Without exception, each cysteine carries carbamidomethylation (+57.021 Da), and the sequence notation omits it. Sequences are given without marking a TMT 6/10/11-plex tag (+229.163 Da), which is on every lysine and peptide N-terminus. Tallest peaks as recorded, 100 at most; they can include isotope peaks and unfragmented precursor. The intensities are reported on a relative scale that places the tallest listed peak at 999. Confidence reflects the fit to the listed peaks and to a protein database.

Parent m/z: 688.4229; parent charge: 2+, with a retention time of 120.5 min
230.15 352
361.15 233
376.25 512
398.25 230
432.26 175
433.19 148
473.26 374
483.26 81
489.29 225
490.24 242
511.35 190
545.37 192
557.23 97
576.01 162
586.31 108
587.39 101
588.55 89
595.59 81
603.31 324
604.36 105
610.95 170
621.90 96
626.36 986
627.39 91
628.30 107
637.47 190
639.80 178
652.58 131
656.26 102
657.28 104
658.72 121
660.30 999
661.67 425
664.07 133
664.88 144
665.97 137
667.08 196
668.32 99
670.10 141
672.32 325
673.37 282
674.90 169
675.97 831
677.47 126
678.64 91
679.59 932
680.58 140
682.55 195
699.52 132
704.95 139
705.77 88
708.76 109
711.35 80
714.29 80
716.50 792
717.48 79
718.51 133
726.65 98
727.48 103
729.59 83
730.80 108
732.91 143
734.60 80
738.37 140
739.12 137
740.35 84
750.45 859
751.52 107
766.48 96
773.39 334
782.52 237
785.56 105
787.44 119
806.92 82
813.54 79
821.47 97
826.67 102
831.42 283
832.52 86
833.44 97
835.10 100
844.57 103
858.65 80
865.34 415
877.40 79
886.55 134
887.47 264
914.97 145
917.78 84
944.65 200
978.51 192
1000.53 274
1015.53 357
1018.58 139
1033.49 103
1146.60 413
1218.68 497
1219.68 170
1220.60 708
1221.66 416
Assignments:
376.25 → y(1) +K
489.29 → y(2) +I
603.31 → y(3) +N
716.50 → y(4) +I
831.42 → y(5) +D
944.65 → y(6) +L
473.26 → y(6)^2
1015.53 → y(7) +A
361.15 → b(1) +M
432.26 → b(2) +A
545.37 → b(3) +L
660.30 → b(4) +D
773.39 → b(5) +I
887.47 → b(6) +N
1000.53 → b(7) +I
586.31 → y(3)-NH3
813.54 → y(5)-H2O
679.59 → prec-H2O^2
604.36 → y(3) M+1
717.48 → y(4) M+1
832.52 → y(5) M+1
Potential peptides:
1. MALDINIK	99%
Molecular formula: C56[13C]8H112N12[15N]2O16S
Calculated monoisotopic mass: 1374.8311 Da

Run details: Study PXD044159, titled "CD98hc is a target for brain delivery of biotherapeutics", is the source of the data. Species: Homo sapiens. Protein digestion was performed with trypsin. The measurements used Orbitrap Fusion as the mass spectrometer and CID for fragmentation. MS2 resolution: low (0.5 m/z tolerance).